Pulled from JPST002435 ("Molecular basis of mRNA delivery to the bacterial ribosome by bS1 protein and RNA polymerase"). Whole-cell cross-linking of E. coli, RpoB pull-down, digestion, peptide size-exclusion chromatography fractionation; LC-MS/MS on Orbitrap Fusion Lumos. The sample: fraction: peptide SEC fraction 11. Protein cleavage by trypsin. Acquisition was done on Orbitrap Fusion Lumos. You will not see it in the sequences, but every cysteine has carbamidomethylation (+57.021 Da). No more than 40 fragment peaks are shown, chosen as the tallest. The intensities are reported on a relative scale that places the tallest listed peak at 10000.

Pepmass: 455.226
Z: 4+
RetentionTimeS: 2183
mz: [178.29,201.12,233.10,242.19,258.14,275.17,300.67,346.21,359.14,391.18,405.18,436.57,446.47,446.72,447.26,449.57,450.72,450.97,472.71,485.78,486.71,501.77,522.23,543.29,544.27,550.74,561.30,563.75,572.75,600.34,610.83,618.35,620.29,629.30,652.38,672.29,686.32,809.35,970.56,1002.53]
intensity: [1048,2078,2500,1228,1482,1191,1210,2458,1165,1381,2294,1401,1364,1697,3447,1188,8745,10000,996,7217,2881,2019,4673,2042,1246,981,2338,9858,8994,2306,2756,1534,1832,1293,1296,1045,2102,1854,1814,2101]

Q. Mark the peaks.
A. 450.97 (p-NH3(4+)), 563.75 (b10-H2O(2+)), 572.75 (b10(2+)), 450.72 (p-H2O(4+)), 522.23 (b9(2+)), 447.26 (y4), 486.71 (b8(2+)), 346.21 (y3), 561.30 (y5), 405.18 (b7(2+)), 686.32 (b12(2+)), 201.12 (a2), 543.29 (y5-H2O), 809.35 (b7), 620.29 (b11-H2O(2+)), 258.14 (y2-NH3), 629.30 (b11(2+)), 544.27 (y5-NH3), 275.17 (y2), 672.29 (b6)

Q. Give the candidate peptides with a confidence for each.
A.
1) DLRDGDHYATLNTAQK [99%]